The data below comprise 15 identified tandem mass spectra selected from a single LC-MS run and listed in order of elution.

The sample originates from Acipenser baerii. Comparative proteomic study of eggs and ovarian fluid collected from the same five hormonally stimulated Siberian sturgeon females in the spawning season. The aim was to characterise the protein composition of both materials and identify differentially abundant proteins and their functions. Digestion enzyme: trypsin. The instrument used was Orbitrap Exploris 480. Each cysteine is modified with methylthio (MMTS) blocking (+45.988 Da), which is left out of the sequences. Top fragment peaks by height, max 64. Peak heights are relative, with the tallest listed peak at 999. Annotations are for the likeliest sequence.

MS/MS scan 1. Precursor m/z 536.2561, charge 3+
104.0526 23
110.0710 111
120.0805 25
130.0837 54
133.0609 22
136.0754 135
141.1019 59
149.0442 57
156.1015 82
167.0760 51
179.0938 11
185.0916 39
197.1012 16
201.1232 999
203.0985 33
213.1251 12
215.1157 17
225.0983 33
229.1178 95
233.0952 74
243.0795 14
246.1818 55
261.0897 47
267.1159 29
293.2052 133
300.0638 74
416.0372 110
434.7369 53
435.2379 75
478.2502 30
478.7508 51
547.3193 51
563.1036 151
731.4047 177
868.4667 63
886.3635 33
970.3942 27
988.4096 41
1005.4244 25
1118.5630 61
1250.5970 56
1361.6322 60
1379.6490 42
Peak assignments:
104.0526: immonium M
110.0710: immonium H
136.0754: immonium Y
201.1232: a2
225.0983: internal-SH
229.1178: b2
233.0952: internal-EM-CO
243.0795: internal-EM-H2O
246.1818: y2
261.0897: internal-EM
434.7369: y8 2+
478.2502: y9 2+
731.4047: y7
868.4667: y8
1118.5630: y10
First choice: DIEMYSHGQATQVK
Confidence: fairly high
Alternative assignments: none close
Matched intensity: 58%

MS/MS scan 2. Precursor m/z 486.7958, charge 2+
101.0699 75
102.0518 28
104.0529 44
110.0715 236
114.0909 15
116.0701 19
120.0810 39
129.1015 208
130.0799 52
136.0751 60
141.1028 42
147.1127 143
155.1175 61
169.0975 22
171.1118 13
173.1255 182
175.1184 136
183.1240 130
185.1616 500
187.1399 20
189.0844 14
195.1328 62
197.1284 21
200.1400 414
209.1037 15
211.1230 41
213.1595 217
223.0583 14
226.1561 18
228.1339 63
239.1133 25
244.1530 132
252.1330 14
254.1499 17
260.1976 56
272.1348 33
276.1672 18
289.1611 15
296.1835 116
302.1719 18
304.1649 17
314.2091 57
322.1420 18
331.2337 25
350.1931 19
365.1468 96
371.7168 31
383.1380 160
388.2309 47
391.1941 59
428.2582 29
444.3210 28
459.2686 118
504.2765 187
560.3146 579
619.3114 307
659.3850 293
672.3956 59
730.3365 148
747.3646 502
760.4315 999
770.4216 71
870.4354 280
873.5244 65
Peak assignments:
171.1118: internal-AV
175.1184: y1
185.1616: a2
213.1595: b2
272.1348: y2-NH3
289.1611: y2
302.1719: internal-TVT
314.2091: b3
371.7168: y7-H2O 2+
388.2309: y3
428.2582: y8-H2O 2+
459.2686: y4
560.3146: y5
659.3850: y6
760.4315: y7
873.5244: y8
First choice: VLTVTAVNR
Confidence: high
Alternative assignments: none close
Matched intensity: 42%

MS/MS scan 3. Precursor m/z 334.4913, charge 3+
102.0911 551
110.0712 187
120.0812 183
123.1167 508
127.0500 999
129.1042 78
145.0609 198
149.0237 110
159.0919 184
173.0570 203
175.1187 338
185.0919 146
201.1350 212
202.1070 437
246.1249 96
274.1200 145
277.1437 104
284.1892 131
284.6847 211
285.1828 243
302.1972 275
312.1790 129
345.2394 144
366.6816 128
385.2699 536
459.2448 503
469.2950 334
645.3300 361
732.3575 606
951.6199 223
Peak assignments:
110.0712: immonium H
120.0812: immonium F
145.0609: a2
159.0919: immonium W
173.0570: b2
175.1187: y1
277.1437: y6 3+
312.1790: y2
366.6816: y5 2+
459.2448: y3
645.3300: y4
732.3575: y5
First choice: GDPSWFHR
Confidence: high
Alternative assignments: none close
Matched intensity: 37%

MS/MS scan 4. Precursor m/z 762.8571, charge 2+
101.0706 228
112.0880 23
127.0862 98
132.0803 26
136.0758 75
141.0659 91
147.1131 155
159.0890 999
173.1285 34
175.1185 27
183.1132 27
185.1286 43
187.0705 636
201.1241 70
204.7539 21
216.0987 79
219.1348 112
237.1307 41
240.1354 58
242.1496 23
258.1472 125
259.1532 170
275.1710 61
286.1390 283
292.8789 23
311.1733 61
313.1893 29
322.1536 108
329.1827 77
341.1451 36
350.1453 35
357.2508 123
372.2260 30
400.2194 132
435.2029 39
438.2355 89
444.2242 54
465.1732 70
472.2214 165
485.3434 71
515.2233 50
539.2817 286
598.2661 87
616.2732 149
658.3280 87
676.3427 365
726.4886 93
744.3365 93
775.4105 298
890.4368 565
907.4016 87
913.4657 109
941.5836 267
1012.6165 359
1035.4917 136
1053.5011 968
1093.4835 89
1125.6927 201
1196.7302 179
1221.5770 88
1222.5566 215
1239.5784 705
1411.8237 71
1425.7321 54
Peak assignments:
101.0706: immonium Q
136.0758: immonium Y
147.1131: y1
187.0705: b2
258.1472: a3
275.1710: y2
286.1390: b3
438.2355: y3
444.2242: a4
472.2214: b4
515.2233: internal-YDVH
539.2817: y4
658.3280: y5-H2O
676.3427: y5
775.4105: y6
890.4368: y7
1035.4917: y8-H2O
1053.5011: y8
1221.5770: y9-H2O
1222.5566: y9-NH3
1239.5784: y9
First choice: GEVWYDVHTYQK
Confidence: high
Alternative assignments: none close
Matched intensity: 55%
Likely interfering peptide: LSQALASQLQKPIK/2 at m/z 762.96, with b2 201.1241, b3 329.1827, y3 357.2508, b4 400.2194, y4 485.3434, y6 726.4886, y8 941.5836, y9 1012.6165, y10 1125.6927, y11 1196.7302, y13 1411.8237

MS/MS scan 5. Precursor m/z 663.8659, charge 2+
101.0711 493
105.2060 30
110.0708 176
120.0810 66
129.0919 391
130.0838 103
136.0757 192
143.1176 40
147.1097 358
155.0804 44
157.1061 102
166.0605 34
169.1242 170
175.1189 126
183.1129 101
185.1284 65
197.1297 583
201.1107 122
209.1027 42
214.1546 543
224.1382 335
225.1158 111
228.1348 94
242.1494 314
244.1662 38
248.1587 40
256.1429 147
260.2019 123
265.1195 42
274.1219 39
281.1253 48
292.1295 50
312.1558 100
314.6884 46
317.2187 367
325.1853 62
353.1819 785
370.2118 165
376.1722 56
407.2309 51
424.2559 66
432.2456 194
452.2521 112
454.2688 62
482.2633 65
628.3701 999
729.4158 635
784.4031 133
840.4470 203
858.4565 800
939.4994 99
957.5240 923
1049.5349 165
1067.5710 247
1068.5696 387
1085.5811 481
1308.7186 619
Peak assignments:
101.0711: a1
130.0838: y1-NH3
197.1297: internal-PV
214.1546: a2
224.1382: b2-H2O
228.1348: internal-QV
242.1494: b2
260.2019: y2
312.1558: internal-PVD
314.6884: y6 2+
317.2187: y3
353.1819: b3-NH3
370.2118: b3
432.2456: y4
452.2521: b4-NH3
482.2633: internal-PVDGL
628.3701: y6
729.4158: y7
840.4470: y8-H2O
858.4565: y8
939.4994: y9-H2O
957.5240: y9
1049.5349: b10-H2O
1067.5710: y10-H2O
1068.5696: y10-NH3
1085.5811: y10
First choice: QLQVETPVDGLK
Confidence: high
Alternative assignments: none close
Matched intensity: 72%

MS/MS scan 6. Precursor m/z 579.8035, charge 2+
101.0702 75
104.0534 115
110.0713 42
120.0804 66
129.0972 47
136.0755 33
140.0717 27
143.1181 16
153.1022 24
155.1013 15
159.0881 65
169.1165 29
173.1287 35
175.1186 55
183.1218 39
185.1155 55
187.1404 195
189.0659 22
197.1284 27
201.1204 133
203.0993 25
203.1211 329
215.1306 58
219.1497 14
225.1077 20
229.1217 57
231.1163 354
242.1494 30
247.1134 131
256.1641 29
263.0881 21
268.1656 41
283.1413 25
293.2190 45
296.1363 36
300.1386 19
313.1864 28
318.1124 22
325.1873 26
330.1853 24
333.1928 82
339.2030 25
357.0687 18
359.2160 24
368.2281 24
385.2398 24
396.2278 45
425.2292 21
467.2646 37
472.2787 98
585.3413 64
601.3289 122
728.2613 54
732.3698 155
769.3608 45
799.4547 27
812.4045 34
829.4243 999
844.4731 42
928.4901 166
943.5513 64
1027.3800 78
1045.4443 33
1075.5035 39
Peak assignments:
104.0534: immonium M
175.1186: y1
197.1284: internal-VP
203.1211: a2
231.1163: b2
330.1853: b3
368.2281: y3-NH3
601.3289: y5
732.3698: y6
812.4045: y7-NH3
829.4243: y7
928.4901: y8
First choice: MVVPMESPIR
Confidence: high
Alternative assignments: none close
Matched intensity: 50%

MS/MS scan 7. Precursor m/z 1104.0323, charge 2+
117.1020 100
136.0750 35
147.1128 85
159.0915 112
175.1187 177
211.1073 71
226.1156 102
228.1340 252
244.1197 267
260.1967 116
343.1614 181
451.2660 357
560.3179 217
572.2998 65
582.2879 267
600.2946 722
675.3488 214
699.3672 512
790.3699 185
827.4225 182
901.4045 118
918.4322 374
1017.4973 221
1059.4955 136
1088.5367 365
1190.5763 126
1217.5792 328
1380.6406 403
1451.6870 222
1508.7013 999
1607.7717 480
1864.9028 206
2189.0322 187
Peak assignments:
136.0750: immonium Y
147.1128: y1
159.0915: immonium W
211.1073: b2-NH3
228.1340: b2
260.1967: y2
343.1614: b3
560.3179: y4
572.2998: a5
582.2879: b5-H2O
600.2946: b5
675.3488: y5
699.3672: b6
790.3699: y6
827.4225: b8
901.4045: y7-NH3
918.4322: y7
1017.4973: y8
1088.5367: y9
1190.5763: b11
1217.5792: y10
1380.6406: y11
1451.6870: y12
1508.7013: y13
1607.7717: y14
1864.9028: y16
First choice: VQDKEVGAYEAVQDDNWLK
Confidence: high
Alternative assignments: none close
Matched intensity: 84%

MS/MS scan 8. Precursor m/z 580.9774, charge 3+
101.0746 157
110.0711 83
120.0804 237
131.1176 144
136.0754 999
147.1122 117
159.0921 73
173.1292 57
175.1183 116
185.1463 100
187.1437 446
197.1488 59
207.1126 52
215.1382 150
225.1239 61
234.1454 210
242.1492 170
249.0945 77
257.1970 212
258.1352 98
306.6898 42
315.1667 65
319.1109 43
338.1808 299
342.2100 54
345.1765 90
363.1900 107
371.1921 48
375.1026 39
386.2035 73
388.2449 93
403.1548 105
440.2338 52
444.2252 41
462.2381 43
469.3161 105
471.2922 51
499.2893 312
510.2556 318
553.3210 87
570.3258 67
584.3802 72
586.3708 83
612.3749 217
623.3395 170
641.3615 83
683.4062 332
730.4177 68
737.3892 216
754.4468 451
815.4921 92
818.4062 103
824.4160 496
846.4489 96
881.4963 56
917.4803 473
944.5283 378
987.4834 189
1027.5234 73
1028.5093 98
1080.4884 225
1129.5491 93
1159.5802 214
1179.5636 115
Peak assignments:
120.0804: immonium F
136.0754: immonium Y
147.1122: y1
234.1454: y2
242.1492: internal-QL
306.6898: b5 2+
315.1667: internal-SNL
342.2100: b6 2+
345.1765: y3-H2O
363.1900: y3
371.1921: internal-EQL
386.2035: b3
462.2381: internal-SNLF
471.2922: a4
499.2893: b4
510.2556: y4
584.3802: a5
612.3749: b5
623.3395: y5
683.4062: b6
737.3892: y6
754.4468: b7
824.4160: y7
987.4834: y8
1129.5491: y10
First choice: KEQLIAAYSNLFESK
Confidence: high
Alternative assignments: none close
Matched intensity: 51%

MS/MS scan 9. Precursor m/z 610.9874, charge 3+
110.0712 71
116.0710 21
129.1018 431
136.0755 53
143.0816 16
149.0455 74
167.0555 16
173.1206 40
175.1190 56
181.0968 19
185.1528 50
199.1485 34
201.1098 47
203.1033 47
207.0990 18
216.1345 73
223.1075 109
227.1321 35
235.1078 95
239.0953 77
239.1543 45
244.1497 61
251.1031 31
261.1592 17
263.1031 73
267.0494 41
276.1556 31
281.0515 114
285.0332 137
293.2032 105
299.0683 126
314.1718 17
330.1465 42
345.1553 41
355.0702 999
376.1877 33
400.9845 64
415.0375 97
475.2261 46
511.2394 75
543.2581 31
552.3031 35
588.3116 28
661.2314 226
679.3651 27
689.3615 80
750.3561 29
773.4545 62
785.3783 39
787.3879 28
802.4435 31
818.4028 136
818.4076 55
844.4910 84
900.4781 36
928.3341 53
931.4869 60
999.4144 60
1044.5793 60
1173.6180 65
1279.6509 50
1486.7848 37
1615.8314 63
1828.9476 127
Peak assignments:
110.0712: immonium H
129.1018: y1-H2O
136.0755: immonium Y
216.1345: b2
276.1556: y2
552.3031: y4
679.3651: y11 2+
787.3879: b7
818.4028: y6
900.4781: b8
931.4869: y7
1044.5793: y8
1173.6180: y9
1279.6509: b11
1486.7848: y12
1615.8314: y13
First choice: SKEEALELIHEYIEK
Confidence: high
Alternative assignments: none close
Matched intensity: 25%

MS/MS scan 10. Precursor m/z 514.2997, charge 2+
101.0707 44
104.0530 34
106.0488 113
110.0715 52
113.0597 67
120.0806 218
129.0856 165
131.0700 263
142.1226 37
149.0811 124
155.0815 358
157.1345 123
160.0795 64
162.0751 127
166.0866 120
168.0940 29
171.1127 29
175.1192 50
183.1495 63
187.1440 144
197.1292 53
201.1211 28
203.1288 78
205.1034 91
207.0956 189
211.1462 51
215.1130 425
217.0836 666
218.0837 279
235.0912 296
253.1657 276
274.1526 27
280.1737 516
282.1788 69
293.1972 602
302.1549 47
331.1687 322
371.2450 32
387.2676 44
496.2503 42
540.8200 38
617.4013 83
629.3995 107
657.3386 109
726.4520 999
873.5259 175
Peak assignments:
120.0806: immonium F
155.0815: b2
175.1192: y1
274.1526: a3
387.2676: y3
629.3995: y5
726.4520: y6
873.5259: y7
First choice: GPFPLELVR
Confidence: high
Alternative assignments: none close
Matched intensity: 25%

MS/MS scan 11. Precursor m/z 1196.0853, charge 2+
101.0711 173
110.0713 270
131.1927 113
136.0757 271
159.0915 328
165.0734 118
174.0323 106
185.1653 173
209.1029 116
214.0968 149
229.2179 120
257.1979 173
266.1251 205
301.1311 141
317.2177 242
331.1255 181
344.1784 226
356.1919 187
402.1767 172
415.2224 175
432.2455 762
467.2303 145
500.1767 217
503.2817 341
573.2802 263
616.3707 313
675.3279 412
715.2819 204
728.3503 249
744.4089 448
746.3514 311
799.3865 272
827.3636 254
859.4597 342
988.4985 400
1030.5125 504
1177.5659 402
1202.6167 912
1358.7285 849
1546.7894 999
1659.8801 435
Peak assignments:
101.0711: immonium Q
159.0915: immonium W
301.1311: b2
317.2177: y3
331.1255: internal-NTD
402.1767: b3
415.2224: y4-NH3
432.2455: y4
500.1767: b4-NH3
503.2817: y5
616.3707: y6
715.2819: b6-NH3
827.3636: b7-H2O
859.4597: y8
988.4985: y9
1202.6167: y11
1358.7285: y13
1546.7894: y15
1659.8801: y16
First choice: WNTDNTLSTGVTLEDQLADGLK
Confidence: high
Alternative assignments: none close
Matched intensity: 59%

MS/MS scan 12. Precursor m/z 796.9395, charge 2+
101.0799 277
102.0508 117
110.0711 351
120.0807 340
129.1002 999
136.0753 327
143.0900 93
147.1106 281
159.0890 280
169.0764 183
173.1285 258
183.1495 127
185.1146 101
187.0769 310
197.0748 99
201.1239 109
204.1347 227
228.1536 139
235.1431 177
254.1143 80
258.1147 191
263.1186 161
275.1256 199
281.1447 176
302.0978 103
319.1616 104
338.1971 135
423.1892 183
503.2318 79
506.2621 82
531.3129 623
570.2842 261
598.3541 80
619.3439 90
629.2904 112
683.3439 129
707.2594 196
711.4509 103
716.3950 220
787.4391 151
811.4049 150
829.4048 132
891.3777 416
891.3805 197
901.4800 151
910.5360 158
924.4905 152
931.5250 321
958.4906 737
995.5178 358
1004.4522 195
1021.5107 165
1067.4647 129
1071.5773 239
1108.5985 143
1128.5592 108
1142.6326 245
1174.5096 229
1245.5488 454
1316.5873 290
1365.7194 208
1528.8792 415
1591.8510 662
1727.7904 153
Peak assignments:
120.0807: immonium F
147.1106: y1
423.1892: y3
506.2621: y4-CH4SO
598.3541: b5
619.3439: y5-CH4SO
683.3439: y5
811.4049: y6
910.5360: b8
924.4905: y7
931.5250: y8-CH4SO
995.5178: y8
1108.5985: y9
1365.7194: y11
First choice: KVQEIALQIFM(ox)EK
Confidence: fairly high
Alternative assignments: none close
Matched intensity: 18%

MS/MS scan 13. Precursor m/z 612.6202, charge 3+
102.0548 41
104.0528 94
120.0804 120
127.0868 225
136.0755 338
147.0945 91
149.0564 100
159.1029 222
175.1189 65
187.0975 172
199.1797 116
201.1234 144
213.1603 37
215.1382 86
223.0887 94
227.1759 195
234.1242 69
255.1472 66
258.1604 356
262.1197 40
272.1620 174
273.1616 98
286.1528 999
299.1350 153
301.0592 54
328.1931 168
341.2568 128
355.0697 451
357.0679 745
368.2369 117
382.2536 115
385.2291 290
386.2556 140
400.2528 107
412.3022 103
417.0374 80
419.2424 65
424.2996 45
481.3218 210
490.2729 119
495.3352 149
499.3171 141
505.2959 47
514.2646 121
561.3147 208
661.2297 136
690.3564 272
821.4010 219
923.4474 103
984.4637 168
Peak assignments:
102.0548: immonium E
104.0528: immonium M
120.0804: immonium F
136.0755: immonium Y
175.1189: y1
234.1242: a2
255.1472: y2-NH3
262.1197: b2
419.2424: y3
490.2729: y4
561.3147: y5
690.3564: y6
821.4010: y7
984.4637: y8
First choice: NFEGQYLYMEAAFPR
Confidence: high
Alternative assignments: none close
Matched intensity: 22%

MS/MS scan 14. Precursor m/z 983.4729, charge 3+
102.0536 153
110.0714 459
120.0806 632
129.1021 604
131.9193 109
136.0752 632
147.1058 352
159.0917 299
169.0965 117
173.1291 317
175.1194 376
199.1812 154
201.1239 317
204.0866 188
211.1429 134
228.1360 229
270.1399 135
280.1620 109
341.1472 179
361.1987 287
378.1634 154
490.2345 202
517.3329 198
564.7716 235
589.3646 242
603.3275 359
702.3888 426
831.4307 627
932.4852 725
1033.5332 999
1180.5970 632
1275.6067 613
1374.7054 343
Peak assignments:
102.0536: immonium E
120.0806: immonium F
136.0752: immonium Y
159.0917: immonium W
175.1194: y1
361.1987: y2
378.1634: internal-DYV
490.2345: y3
603.3275: y4
702.3888: y5
831.4307: y6
932.4852: y7
1033.5332: y8
1180.5970: y9
First choice: TKDYVVGFNDLGNTDEFTTEVLEWR
Confidence: fairly high
Alternative assignments: none close
Matched intensity: 56%

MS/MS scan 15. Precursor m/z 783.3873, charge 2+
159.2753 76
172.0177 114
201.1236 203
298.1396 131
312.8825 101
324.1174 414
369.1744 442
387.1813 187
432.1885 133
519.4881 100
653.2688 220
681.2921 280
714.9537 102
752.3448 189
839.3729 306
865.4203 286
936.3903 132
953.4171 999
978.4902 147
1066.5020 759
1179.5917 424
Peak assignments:
201.1236: internal-LS
324.1174: y2
369.1744: b4-H2O
387.1813: b4
653.2688: y5
752.3448: y6
839.3729: y7
936.3903: y8-NH3
953.4171: y8
1066.5020: y9
1179.5917: y10
First choice: ADLSLLNSVTLDCR
Confidence: high
Alternative assignments: none close
Matched intensity: 74%